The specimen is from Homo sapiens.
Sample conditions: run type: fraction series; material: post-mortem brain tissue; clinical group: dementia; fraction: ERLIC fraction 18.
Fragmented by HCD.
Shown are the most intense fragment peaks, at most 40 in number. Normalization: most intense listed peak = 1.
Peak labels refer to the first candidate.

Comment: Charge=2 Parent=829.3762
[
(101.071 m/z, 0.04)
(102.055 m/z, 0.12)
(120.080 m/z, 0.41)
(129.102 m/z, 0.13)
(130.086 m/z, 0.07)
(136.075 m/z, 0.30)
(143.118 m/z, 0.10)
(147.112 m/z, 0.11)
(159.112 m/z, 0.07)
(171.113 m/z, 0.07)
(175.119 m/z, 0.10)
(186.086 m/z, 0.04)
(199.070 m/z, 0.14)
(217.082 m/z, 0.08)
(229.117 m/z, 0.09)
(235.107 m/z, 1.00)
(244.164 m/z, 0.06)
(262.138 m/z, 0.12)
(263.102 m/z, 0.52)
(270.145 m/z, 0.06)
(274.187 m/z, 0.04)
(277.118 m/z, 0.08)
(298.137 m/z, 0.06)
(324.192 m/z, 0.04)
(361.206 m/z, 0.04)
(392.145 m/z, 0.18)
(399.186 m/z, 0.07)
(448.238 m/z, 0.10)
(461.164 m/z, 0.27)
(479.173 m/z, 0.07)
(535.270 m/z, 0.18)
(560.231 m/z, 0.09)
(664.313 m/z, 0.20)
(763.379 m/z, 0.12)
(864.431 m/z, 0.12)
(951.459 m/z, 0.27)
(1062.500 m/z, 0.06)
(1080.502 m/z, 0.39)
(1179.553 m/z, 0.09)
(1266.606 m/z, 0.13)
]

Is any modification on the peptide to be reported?
The answer is no.

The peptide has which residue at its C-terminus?
Lysine [K].

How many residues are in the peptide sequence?
15 residues long.

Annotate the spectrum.
147.112: y1 | 262.138: y2 | 361.206: y3 | 448.238: y4 | 535.270: y5 | 664.313: y6 | 763.379: y7 | 864.431: y8 | 951.459: y9 | 1080.502: y10 | 1266.606: y12 | 263.102: b2 | 392.145: b3 | 479.173: b4 | 129.102: y1-H2O | 130.086: y1-NH3 | 1062.500: y10-H2O | 461.164: b4-H2O | 560.231: b5-H2O | 235.107: a2 | 199.070: ES-H2O internal | 217.082: ES internal | 229.117: VE internal | 277.118: FE internal | 102.055: E immonium | 120.080: F immonium

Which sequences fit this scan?
DFESVESTVESSVDK (99%)